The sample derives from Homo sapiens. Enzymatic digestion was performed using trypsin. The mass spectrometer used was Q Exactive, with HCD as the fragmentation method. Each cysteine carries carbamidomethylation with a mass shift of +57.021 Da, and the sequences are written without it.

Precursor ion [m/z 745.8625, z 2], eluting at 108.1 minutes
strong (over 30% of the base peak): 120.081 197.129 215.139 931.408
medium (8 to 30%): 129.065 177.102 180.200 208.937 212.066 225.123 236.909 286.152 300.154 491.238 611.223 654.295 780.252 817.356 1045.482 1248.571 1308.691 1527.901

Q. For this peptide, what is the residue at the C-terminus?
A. R = arginine.

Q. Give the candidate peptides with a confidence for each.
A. EIGFINYYGMQR
Estimated confidence: very strong, 99%

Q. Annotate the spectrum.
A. 491.238 (y4) | 654.295 (y5) | 817.356 (y6) | 931.408 (y7) | 1248.571 (y10) | 300.154 (b3) | 286.152 (y2-NH3) | 225.123 (b2-H2O) | 215.139 (a2) | 120.081 (Imm-F)

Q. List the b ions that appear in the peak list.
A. b3.

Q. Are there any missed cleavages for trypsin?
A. Missed sites: 0.